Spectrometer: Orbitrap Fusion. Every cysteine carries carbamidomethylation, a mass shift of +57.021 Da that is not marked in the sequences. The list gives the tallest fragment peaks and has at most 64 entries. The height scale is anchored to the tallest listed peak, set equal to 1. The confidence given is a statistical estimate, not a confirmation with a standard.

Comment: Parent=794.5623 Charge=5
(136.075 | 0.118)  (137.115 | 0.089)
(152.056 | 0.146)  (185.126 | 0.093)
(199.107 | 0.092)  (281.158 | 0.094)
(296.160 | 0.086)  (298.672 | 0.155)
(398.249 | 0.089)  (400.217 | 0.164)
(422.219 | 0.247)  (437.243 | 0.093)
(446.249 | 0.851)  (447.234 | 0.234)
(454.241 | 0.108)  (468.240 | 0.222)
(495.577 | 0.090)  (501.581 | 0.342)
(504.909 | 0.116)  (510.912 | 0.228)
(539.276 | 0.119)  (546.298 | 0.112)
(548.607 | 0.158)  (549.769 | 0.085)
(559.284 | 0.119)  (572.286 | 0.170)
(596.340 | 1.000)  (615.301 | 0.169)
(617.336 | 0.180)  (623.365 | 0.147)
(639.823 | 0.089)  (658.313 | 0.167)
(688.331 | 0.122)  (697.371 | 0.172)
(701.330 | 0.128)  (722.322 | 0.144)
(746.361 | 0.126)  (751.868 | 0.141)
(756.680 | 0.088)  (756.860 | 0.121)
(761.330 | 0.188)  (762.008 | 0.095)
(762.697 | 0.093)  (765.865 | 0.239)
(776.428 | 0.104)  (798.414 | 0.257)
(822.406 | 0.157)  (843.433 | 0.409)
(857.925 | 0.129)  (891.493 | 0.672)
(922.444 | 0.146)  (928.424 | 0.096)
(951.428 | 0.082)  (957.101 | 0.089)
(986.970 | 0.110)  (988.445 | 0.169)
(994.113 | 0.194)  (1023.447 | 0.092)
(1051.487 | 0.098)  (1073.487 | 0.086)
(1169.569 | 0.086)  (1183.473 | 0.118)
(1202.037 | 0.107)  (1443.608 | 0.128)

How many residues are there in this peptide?
Its length is 34 residues.

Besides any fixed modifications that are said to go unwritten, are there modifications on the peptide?
The answer is yes: a heavy SILAC label on R2, a heavy SILAC label on K22, phosphorylation on S25 and a heavy SILAC label on R34.

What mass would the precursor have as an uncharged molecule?
Neutral mass = 5 × (m/z − 1.00728) = 3967.775 Da.

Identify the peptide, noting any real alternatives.
NR(+10)PGLSYHYAHSHLAEEEGEDK(+8)EDS(ph)QPPTPVSQR(+10)
Match confidence: 0.99

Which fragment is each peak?
185.13 -> y1, 400.22 -> y3, 596.34 -> y5, 298.67 -> y5(2+), 891.49 -> y8, 446.25 -> y8(2+), 281.16 -> b2, 798.41 -> b7, 468.24 -> b8(2+), 549.77 -> b9(2+), 1169.57 -> b10, 765.87 -> b13(2+), 510.91 -> b13(3+), 822.41 -> b14(2+), 548.61 -> b14(3+), 857.93 -> b15(2+), 572.29 -> b15(3+), 922.44 -> b16(2+), 615.30 -> b16(3+), 986.97 -> b17(2+), 658.31 -> b17(3+), 1051.49 -> b18(2+), 701.33 -> b18(3+), 1202.04 -> b21(2+), 928.42 -> b24(3+), 296.16 -> y2-NH3, 776.43 -> y7-H2O, 437.24 -> y8-H2O(2+), 617.34 -> b6-H2O, 688.33 -> b12-H2O(2+), 756.86 -> b13-H2O(2+), 199.11 -> internal PT, 136.08 -> imm(Y)